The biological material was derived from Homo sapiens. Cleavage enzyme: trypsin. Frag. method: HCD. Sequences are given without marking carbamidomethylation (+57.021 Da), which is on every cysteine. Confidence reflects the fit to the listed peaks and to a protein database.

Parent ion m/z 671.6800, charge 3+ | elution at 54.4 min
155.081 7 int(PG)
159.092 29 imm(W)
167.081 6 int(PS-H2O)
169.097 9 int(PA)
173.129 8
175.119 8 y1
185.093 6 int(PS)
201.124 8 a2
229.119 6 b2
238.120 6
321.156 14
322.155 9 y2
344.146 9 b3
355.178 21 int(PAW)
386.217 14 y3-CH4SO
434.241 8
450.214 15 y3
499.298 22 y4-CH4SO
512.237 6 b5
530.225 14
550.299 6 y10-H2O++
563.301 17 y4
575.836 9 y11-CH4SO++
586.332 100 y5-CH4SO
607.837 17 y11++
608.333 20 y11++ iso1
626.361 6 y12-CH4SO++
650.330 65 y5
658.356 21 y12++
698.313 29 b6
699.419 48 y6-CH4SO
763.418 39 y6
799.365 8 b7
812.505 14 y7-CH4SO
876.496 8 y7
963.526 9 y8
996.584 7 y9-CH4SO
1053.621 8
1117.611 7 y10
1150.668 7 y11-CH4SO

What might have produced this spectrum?
LDDPAWTPGPSLLSLQM[+15.9949]R [good, 90%]

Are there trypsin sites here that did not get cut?
None present.

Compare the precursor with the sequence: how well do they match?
+7.2 ppm, based on a calculated m/z of 671.6752.

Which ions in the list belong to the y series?
y1, y2, y3, y4, y5, y6, y7, y8, y10, y11 and y12.